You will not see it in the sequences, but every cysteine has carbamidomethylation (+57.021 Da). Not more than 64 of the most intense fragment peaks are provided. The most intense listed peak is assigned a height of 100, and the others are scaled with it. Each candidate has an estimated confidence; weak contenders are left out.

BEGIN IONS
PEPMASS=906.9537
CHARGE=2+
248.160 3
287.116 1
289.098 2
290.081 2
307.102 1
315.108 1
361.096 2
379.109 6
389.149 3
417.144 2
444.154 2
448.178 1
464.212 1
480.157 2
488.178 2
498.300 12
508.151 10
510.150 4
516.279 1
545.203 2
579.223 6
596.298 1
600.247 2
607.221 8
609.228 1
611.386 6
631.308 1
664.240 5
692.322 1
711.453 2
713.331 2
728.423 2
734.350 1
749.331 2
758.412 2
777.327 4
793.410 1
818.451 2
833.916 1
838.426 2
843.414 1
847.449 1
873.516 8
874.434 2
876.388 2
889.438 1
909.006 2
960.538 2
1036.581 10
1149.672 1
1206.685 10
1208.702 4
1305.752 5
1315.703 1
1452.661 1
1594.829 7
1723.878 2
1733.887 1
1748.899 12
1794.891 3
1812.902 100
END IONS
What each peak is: y2 248.160; y4 498.300; y5 611.386; y7 873.516; y8 1036.581; y9 1149.672; y10 1206.685; y11 1305.752; y13 1594.829; b3 379.109; b4 508.151; b5 607.221; b6 664.240; b7 777.327; b12 1452.661; b3-H2O 361.096; b4-CH4SO 444.154; b6-CH4SO 600.247; b7-CH4SO 713.331; b8-CH4SO 876.388; a4 480.157; a5 579.223; a7 749.331; prec 1812.902; int. CEV 389.149
Peptide call: M(ox)ACEVGLYYVLHITK
Confidence: 99%
Modified residues: oxidation on M1
Calculated mass: 1811.8950 Da
Precursor mass error: -1.2 ppm
Explained intensity: 76%
Cleavages seen: 11 of 14
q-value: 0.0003
Protein's organism: Mus musculus
Neutral mass: 1811.893 Da
Order not shown by the fragments: M1-A2, Y9-V10, T14-K15

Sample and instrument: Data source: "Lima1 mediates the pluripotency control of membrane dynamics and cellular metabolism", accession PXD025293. Species of origin: Mus musculus. Sample details: treatment: proximity-dependent biotinylation of Lima1 interactors; extract: anti-biotin antibody enrichment of biotinylated peptides. Cleaved with trypsin. Tandem mass spectra were obtained on timsTOF Pro. Multiply charged fragments may be listed at their singly charged m/z, since the data were charge-deconvoluted.